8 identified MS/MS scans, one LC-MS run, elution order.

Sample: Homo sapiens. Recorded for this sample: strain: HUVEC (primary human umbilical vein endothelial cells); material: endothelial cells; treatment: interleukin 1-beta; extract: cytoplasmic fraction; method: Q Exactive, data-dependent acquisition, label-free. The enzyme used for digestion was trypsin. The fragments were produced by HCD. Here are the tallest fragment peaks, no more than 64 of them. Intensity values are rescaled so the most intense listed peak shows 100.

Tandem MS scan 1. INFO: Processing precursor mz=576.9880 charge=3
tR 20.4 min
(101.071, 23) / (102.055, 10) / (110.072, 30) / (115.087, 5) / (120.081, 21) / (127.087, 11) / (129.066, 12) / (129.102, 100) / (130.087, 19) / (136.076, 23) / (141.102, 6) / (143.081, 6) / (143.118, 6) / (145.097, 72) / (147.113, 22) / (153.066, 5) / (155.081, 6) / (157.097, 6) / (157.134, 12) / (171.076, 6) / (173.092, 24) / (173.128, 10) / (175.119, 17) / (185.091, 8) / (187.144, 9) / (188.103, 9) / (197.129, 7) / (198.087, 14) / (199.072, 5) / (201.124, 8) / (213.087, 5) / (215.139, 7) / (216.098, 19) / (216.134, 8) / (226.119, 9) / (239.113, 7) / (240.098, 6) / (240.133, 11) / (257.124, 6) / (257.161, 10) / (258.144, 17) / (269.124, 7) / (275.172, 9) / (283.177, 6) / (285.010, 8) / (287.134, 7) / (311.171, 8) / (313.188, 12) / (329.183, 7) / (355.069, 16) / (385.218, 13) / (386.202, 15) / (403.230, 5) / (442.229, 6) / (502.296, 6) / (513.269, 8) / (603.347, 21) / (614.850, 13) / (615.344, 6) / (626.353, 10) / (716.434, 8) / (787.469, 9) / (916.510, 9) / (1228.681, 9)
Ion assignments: y1 (147.113); y2 (275.172); y3 (403.230); y4 (502.296); y5 (603.347); y6 (716.434); y7 (787.469); y8 (916.510); y11 (1228.681); y11²⁺ (614.850); b2 (173.092); b3 (287.134); y1-H2O (129.102); y1-NH3 (130.087); y2-H2O (257.161); y2-NH3 (258.144); y3-H2O (385.218); y3-NH3 (386.202); b2-H2O (155.081); b3-H2O (269.124); a2 (145.097); int(NTL-H2O) (311.171); int(PSK) (313.188); int(NTL) (329.183); int(PSKE) (442.229); int(PSKEA) (513.269); int(PSKEAI) (626.353); immonium Q (101.071); immonium E (102.055)
Rank 1: TANTLPSKEAITVQQK (confidence 99%)
Protein's organism: Homo sapiens

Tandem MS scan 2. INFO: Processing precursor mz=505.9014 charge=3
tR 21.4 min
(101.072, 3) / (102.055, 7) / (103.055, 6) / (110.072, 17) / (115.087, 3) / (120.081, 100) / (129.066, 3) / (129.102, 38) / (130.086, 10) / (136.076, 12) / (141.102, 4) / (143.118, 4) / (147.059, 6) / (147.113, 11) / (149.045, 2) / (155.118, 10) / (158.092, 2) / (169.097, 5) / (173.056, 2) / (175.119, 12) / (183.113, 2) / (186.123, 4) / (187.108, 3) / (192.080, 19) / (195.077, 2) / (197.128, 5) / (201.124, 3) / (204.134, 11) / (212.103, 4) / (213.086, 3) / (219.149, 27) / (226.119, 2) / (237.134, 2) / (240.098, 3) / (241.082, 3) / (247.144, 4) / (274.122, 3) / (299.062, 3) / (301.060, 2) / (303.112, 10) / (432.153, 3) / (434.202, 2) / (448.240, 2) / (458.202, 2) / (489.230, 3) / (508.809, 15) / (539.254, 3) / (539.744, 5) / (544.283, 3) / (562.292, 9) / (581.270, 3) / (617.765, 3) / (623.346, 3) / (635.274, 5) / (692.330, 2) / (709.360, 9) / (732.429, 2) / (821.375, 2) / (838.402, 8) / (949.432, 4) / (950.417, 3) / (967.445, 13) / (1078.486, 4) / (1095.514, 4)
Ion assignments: y1 (147.113); y2 (204.134); y5 (562.292); y6 (709.360); y7 (838.402); y8 (967.445); y1-H2O (129.102); y1-NH3 (130.086); y2-H2O (186.123); y2-NH3 (187.108); y5-H2O (544.283); y6-NH3 (692.330); y7-NH3 (821.375); y8-H2O (949.432); y8-NH3 (950.417); y9-NH3 (1078.486); y9-H2O²⁺ (539.254); y9-NH3²⁺ (539.744); int(DG) (173.056); immonium Q (101.072); immonium E (102.055); immonium F (120.081)
Rank 1: (+43.01)-FVMQEEFSRDGK (confidence 99%)
Protein's organism: Homo sapiens

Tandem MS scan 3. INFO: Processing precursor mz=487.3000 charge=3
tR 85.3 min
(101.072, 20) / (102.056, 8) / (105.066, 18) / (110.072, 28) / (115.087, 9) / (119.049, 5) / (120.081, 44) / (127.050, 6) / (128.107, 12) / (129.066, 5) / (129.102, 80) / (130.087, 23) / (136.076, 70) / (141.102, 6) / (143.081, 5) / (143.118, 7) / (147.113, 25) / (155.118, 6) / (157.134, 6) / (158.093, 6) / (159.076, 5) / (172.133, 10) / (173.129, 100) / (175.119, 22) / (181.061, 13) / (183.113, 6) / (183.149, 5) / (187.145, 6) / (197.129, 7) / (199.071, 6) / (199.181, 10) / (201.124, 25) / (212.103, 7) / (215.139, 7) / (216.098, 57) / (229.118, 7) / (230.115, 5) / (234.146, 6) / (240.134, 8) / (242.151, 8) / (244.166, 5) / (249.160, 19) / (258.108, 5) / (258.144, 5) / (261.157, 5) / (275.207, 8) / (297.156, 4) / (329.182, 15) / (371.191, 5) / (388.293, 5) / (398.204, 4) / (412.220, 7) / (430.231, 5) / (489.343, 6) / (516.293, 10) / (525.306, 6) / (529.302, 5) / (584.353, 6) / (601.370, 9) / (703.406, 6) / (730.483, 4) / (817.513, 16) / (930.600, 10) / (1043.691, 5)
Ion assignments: y1 (147.113); y2 (275.207); y3 (388.293); y4 (489.343); y6 (730.483); y7 (817.513); y8 (930.600); y9 (1043.691); b2 (201.124); b5 (529.302); y1-H2O (129.102); y1-NH3 (130.087); b2-H2O (183.113); b4-H2O (398.204); a2 (173.129); int(SQI) (329.182); int(SLQT) (430.231); immonium Q (101.072)
Rank 1: TVSQIISLQTLKK at M+1 (confidence 90%)
Protein's organism: Homo sapiens

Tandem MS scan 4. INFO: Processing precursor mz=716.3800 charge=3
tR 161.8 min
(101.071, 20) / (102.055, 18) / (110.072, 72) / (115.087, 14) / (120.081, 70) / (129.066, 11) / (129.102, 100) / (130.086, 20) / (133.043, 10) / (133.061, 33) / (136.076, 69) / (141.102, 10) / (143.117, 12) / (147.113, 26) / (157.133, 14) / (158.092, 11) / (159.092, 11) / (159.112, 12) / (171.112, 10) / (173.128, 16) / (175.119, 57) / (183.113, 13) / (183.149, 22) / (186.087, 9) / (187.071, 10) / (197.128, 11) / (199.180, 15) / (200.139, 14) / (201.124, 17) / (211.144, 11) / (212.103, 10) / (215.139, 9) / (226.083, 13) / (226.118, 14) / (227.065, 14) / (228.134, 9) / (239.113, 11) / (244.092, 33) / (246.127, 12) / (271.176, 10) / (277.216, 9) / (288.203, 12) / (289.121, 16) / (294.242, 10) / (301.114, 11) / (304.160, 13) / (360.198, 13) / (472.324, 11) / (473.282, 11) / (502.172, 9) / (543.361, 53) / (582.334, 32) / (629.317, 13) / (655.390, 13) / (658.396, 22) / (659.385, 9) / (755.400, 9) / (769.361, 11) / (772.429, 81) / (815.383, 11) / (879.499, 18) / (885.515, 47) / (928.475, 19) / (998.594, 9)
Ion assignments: y1 (175.119); y2 (288.203); y4 (472.324); y5 (543.361); y7 (772.429); y8 (885.515); y9 (998.594); b2 (244.092); y1-NH3 (158.092); y2-NH3 (271.176); y7-NH3 (755.400); b2-H2O (226.083); b2-NH3 (227.065); int(NDA) (301.114); immonium Q (101.071); immonium Y (136.076)
Rank 1: DQNKYKDAANLLNDALAIR at M+1 (confidence 85%)
Protein's organism: Homo sapiens

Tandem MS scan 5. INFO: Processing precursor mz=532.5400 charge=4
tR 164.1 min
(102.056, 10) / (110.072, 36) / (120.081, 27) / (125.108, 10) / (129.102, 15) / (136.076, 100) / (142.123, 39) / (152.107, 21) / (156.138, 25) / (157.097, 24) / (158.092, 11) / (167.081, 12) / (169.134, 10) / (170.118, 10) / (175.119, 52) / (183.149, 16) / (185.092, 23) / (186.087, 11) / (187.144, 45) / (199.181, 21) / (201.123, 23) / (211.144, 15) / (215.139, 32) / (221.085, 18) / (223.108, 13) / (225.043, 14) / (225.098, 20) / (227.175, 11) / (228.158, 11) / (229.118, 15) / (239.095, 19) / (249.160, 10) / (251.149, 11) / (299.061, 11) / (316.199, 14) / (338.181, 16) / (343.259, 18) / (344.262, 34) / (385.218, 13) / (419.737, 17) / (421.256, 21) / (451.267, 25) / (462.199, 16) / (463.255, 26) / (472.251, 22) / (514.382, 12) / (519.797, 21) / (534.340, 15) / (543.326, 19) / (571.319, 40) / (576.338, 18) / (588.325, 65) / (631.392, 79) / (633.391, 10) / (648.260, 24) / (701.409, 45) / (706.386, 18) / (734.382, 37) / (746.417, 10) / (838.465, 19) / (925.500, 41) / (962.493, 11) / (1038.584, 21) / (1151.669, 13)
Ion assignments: y1 (175.119); y3 (451.267); y4 (588.325); y5 (701.409); y6 (838.465); y6²⁺ (419.737); y7 (925.500); y7²⁺ (463.255); y8 (1038.584); y8²⁺ (519.797); y9 (1151.669); y9²⁺ (576.338); b2 (215.139); y1-NH3 (158.092); a2 (187.144); int(LSH) (338.181); int(PSYN) (462.199); int(PSYNAD) (648.260); immonium H (110.072); immonium Y (136.076)
Rank 1: LTPSYNADILLSHLHYLR at M+1 (confidence 85%)
Protein's organism: Homo sapiens

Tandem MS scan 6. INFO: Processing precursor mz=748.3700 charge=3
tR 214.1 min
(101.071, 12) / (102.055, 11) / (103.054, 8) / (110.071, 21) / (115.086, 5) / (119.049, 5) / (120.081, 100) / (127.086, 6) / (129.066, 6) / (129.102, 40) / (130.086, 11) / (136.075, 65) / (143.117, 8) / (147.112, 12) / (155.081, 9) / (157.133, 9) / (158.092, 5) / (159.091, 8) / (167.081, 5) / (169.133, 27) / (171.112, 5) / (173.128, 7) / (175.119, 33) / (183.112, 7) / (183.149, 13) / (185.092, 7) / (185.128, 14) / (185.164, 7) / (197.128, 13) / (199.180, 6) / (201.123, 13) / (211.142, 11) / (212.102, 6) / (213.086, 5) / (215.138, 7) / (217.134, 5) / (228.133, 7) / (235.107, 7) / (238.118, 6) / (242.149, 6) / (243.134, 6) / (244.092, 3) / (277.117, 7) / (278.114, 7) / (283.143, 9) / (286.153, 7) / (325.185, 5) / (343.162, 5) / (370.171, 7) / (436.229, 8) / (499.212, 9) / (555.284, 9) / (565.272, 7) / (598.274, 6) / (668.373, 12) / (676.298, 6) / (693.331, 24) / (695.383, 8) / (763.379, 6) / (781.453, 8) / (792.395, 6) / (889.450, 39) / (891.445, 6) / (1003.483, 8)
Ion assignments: y1 (175.119); y3 (436.229); y4 (565.272); y4²⁺ (283.143); y5 (693.331); y6 (792.395); y7 (889.450); y8 (1003.483); b2 (185.128); y1-NH3 (158.092); y5-NH3 (676.298); a2 (157.133); int(PS-H2O) (167.081); int(PV-CO) (169.133); int(PS) (185.092); int(PV) (197.128); int(NP) (212.102); int(VQ) (228.133); int(NE) (244.092); int(EF) (277.117); int(YN) (278.114); int(PVQ) (325.185); int(NEV) (343.162); int(PSAN) (370.171); int(PSANE) (499.212); immonium Q (101.071); immonium E (102.055); immonium F (120.081); immonium Y (136.075)
Rank 1: IAFPSANEVFYNPVQEFNR at M+1 (confidence 90%)
Protein's organism: Homo sapiens

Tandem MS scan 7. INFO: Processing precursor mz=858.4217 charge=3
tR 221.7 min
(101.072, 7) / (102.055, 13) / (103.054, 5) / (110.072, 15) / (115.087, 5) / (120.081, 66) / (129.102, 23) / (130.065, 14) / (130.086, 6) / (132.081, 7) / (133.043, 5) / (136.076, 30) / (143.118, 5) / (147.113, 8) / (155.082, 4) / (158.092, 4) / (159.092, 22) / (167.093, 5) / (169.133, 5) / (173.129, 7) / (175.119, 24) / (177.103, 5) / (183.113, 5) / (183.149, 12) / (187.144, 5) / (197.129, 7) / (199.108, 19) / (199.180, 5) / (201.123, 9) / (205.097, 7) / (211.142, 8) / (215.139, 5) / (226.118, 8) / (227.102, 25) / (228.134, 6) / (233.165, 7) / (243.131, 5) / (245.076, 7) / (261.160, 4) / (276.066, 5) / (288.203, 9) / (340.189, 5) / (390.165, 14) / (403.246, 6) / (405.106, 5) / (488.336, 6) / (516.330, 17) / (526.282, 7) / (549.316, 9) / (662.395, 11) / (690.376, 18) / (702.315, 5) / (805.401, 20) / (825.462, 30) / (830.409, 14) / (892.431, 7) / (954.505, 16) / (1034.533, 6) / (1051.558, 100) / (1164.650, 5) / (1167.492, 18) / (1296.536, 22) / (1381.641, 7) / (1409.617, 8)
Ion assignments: y1 (175.119); y2 (288.203); y4 (549.316); y5 (662.395); y6 (825.462); y7 (954.505); y8 (1051.558); y8²⁺ (526.282); y9 (1164.650); b5 (690.376); b6 (805.401); b7 (892.431); b9 (1167.492); b10 (1296.536); b11 (1409.617); y1-NH3 (158.092); y8-NH3 (1034.533); int(PE-CO) (199.108); int(PE) (227.102); int(LN) (228.134); int(FI-CO) (233.165); int(DE) (245.076); int(FI) (261.160); int(C(+57.02)D) (276.066); int(IPE) (340.189); int(PEY) (390.165); int(C(+57.02)DE) (405.106); immonium E (102.055); immonium F (120.081); immonium C(cam) (133.043); immonium Y (136.076)
Rank 1: (+43.01)-RVFIMDSC(+57.02)DELIPEYLNFIR (confidence 99%)
Protein's organism: Homo sapiens

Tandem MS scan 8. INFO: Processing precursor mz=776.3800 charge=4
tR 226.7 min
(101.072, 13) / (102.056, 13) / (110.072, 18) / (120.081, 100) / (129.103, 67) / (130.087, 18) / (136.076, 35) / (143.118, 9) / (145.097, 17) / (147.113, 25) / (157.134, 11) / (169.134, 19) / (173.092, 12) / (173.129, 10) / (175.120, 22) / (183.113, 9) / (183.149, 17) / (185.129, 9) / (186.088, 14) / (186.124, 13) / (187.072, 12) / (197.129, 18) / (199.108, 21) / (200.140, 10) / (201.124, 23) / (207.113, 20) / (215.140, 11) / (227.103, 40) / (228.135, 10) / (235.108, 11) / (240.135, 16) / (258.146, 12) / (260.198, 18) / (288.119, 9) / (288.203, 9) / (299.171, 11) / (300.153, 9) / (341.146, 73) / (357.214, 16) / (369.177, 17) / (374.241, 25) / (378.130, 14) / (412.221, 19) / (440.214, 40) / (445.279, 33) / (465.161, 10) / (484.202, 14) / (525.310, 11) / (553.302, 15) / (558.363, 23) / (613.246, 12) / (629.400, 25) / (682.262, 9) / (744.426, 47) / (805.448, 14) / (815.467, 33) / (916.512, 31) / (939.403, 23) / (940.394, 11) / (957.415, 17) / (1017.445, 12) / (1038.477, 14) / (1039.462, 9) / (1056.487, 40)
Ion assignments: y1 (147.113); y2 (260.198); y3 (374.241); y4 (445.279); y5 (558.363); y6 (629.400); y7 (744.426); y8 (815.467); y9 (916.512); b2 (258.146); b9 (957.415); b10 (1056.487); y1-H2O (129.103); y1-NH3 (130.087); y3-NH3 (357.214); b2-H2O (240.135); b9-H2O (939.403); b9-NH3 (940.394); b10-H2O (1038.477); b10-NH3 (1039.462); int(TA-CO) (145.097); int(AL-CO) (157.134); int(PV-CO) (169.134); int(TA) (173.092); int(LS-CO) (173.129); int(LS-H2O) (183.113); int(AL) (185.129); int(AN) (186.088); int(AD) (187.072); int(PV) (197.129); int(EP-CO) (199.108); int(NL-CO) (200.140); int(LS) (201.124); int(SF-CO) (207.113); int(LT) (215.140); int(EP) (227.103); int(NL) (228.135); int(SF) (235.108); int(TAD) (288.119); int(LAN) (299.171); int(PVGD) (369.177); int(FDD) (378.130); int(SFDD) (465.161); int(PVGDD) (484.202); int(PVGDDE) (613.246); immonium E (102.056); immonium F (120.081)
Rank 1: KEPVGDDESVPEN(+0.98)VLSFDDLTADALANLK (confidence 85%)
Protein's organism: Homo sapiens